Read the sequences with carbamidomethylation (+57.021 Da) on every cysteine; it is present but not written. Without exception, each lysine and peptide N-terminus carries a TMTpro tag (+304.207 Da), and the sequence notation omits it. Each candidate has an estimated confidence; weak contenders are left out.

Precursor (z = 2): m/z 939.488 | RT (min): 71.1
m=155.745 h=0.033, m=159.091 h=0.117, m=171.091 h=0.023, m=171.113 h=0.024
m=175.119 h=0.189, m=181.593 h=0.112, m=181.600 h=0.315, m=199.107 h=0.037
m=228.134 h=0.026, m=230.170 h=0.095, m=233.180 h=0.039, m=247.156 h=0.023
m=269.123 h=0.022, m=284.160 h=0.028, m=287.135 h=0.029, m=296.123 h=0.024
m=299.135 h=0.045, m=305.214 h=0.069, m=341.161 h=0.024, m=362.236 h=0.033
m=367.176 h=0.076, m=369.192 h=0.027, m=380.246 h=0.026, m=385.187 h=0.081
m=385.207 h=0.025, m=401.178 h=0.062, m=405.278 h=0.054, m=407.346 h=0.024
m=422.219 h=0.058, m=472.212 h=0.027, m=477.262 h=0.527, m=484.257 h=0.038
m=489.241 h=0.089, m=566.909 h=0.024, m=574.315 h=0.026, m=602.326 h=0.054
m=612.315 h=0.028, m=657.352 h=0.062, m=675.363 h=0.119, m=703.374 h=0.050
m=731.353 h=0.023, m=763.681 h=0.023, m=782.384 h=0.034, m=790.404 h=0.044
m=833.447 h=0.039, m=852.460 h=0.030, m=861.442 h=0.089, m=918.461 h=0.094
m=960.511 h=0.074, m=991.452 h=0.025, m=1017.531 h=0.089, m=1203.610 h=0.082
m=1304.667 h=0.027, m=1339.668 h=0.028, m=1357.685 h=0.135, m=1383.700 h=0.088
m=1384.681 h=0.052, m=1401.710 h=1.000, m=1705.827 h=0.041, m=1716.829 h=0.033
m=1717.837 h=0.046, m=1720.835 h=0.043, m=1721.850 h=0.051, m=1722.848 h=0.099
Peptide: GDPTWVQSTIANER, probability 99%
Elemental formula: C75[13C]7H129N21[15N]2O27 | Intensity explained: 68% | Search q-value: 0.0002 | Source protein: Sulfotransferase 2A8 (Sult2a8, Q8BGL3) | Residues: 61-74 | Organism: Mus musculus | Observed mass: 1876.961 Da | Order taken from the database: A11-E13
Fragment matches:
159.091  immonium W
171.113  int PT-CO
175.119  y1
199.107  int PT
228.134  int VQ
287.135  y2-NH3
305.214  cleaved tag
362.236  b1
367.176  int PTW-H2O
385.187  int PTW
401.178  y3-NH3
472.212  y4-NH3
477.262  b2
484.257  int PTWV
489.241  y4
574.315  b3
602.326  y5
612.315  int PTWVQ
657.352  b4-H2O
675.363  b4
703.374  y6
790.404  y7
833.447  a5
861.442  b5
918.461  y8
960.511  b6
1017.531  y9
1203.610  y10
1304.667  y11
1383.700  y12-H2O
1384.681  y12-NH3
1401.710  y12

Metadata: The biological material was derived from Mus musculus. Recorded for this sample: material: liver; mixed channels: liver from 8 mouse strains (129S1/SvImJ, A/J, C57BL/6J, CAST/EiJ, NOD/ShiLtJ, NZO/HlLtJ, PWK/PhJ, WSB/EiJ). The digestion used trypsin. Instrument = Orbitrap Eclipse; fragmentation = HCD.